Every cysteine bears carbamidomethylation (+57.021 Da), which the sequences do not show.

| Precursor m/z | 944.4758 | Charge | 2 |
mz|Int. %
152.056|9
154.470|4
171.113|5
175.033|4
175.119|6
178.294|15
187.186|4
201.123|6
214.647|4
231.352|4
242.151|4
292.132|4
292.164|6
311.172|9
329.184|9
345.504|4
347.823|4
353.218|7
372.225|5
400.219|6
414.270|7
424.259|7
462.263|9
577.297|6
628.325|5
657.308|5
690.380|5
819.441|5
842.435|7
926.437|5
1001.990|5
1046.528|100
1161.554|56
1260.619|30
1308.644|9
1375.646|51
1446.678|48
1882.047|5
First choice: IGASLADVDPMQLDTSVR [99%]
Monoisotopic mass: 1886.9408 Da
Error: -2.0 ppm
Matched intensity: 75%
Backbone bonds with an ion: 12 of 17
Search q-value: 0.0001
Organism: Mus musculus
Precursor neutral mass: 1886.937 Da
Fragment matches:
171.113 → b2
175.119 → y1
201.123 → SL internal
242.151 → b3
311.172 → b4-H2O
329.184 → b4
424.259 → b5-H2O
462.263 → y4
577.297 → y5
628.325 → b7
690.380 → y6
842.435 → b9
1046.528 → y9
1161.554 → y10
1260.619 → y11
1375.646 → y12
1446.678 → y13

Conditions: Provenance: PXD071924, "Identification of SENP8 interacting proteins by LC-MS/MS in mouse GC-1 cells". Sample organism: Mus musculus. Conditions of this sample: strain: GC-1 spermatogonial cell line; material: cell lysate; extract: anti-Flag immunoprecipitation, in-gel digest. The digest was prepared with trypsin. The peptides were measured on Orbitrap Fusion Lumos. The peak lists were processed by MaxQuant, which moves fragments of known charge to their 1+ m/z.